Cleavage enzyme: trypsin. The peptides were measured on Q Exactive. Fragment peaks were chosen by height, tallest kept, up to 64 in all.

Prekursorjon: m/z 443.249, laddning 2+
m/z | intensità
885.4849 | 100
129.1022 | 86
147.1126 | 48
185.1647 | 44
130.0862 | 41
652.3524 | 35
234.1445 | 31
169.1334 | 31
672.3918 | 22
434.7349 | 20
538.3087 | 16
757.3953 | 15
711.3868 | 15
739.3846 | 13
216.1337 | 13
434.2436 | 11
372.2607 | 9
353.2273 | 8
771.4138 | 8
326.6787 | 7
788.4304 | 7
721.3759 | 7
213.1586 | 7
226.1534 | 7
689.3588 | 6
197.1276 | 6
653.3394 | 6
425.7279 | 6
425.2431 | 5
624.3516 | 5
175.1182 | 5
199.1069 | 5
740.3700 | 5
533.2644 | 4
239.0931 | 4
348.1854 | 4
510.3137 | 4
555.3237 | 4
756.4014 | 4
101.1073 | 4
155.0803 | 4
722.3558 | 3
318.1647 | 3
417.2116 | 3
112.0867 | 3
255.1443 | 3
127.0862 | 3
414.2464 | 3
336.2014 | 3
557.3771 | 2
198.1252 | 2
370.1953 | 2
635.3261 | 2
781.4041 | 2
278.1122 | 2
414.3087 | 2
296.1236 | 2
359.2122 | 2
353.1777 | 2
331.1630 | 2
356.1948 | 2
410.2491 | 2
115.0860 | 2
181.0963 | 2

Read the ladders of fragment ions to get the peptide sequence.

For precursor m/z 443.249 and charge 2+: neutral mass 884.483 Da.

Stepping through the y ions from the C-terminus, beginning from water plus a proton (19.018):
y1 147.1126: +128.0948 = K
y2 234.1445: +87.0319 = S
y3 348.1854: +114.0409 = N
y5 533.2644: +185.0790 = maybe A + N, or G + Q; order not shown
y6 689.3588: +156.0944 = R
y7 788.4304: +99.0716 = V
The last y ion falls 97.06 short of MH+, which corresponds to P

The b-ion series, read from the N-terminus, with a start of 1.007 (one proton):
b2 197.1276: +196.1203 = maybe P + V; order not shown
b3 353.2273: +156.0997 = R
b4 410.2491: +57.0218 = G
b5 538.3087: +128.0596 = Q
b6 652.3524: +114.0437 = N
b7 739.3846: +87.0322 = S
The last b ion falls 128.10 short of MH+ minus water, which corresponds to K

Peptide matched to the spectrum: PVRGQNSK, computed mass 884.483 Da.

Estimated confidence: 99%
Interpreted peaks: 147.1126 y1; 234.1445 y2; 348.1854 y3; 533.2644 y5; 689.3588 y6; 788.4304 y7; 197.1276 b2; 353.2273 b3; 410.2491 b4; 538.3087 b5; 652.3524 b6; 326.6787 b6^2; 739.3846 b7; 370.1953 b7^2; 129.1022 y1-18; 130.0862 y1-17; 216.1337 y2-18; 331.1630 y3-17; 771.4138 y7-17; 336.2014 b3-17; 635.3261 b6-17; 318.1647 b6-17^2; 721.3759 b7-18; 722.3558 b7-17; 169.1334 a2; 510.3137 a5; 624.3516 a6; 711.3868 a7; 434.2436 precursor-18^2; 434.7349 precursor-17^2; 885.4849 precursor; 101.1073 immonium K; 112.0867 immonium R-17